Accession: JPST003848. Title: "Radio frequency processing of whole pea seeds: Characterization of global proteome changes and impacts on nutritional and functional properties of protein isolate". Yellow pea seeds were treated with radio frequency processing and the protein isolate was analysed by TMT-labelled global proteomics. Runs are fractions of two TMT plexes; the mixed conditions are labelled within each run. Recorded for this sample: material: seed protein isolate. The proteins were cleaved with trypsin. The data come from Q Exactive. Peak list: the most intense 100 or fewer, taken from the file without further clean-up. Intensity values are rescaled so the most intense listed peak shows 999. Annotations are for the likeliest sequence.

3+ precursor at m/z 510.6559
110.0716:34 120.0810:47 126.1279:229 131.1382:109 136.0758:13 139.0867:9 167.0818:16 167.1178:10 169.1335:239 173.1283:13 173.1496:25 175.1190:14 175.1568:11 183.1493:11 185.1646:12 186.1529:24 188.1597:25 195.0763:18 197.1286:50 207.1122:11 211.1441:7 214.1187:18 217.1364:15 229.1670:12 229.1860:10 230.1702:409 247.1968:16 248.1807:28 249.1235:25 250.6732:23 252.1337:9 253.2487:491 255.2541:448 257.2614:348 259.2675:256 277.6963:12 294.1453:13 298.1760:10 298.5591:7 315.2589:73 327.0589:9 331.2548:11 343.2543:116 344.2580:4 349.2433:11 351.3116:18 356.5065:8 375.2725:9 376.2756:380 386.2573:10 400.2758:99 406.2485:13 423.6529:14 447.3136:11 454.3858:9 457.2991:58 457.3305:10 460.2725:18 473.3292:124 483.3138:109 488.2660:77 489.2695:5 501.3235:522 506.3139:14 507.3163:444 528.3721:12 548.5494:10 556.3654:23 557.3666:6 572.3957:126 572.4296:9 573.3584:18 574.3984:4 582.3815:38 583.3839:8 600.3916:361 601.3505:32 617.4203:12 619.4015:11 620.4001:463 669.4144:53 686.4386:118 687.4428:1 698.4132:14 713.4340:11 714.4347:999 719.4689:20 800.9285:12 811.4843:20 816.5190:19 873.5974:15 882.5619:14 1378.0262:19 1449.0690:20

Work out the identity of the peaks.
376.2756: y1, 507.3163: y2, 620.4001: y3, 719.4689: y4, 816.5190: y5, 343.2543: b1, 400.2758: b2, 501.3235: b3, 600.3916: b4, 714.4347: b5, 811.4843: b6, 483.3138: b3-H2O, 582.3815: b4-H2O, 315.2589: a1, 473.3292: a3, 572.3957: a4, 686.4386: a5, 169.1335: int. PV-CO, 197.1286: int. PV, 214.1187: int. VN, 230.1702: whole tag, 126.1279: reporter ion, 131.1382: reporter ion, 344.2580: b1 M+1, 583.3839: b4-H2O M+1, 687.4428: a5 M+1

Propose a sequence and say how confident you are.
[+229.1629]-IGTVNPVIMK[+229.1629]
P(correct): 99%

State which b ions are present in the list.
b1, b2, b3, b4, b5 and b6.

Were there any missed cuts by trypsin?
Missed cleavages: none.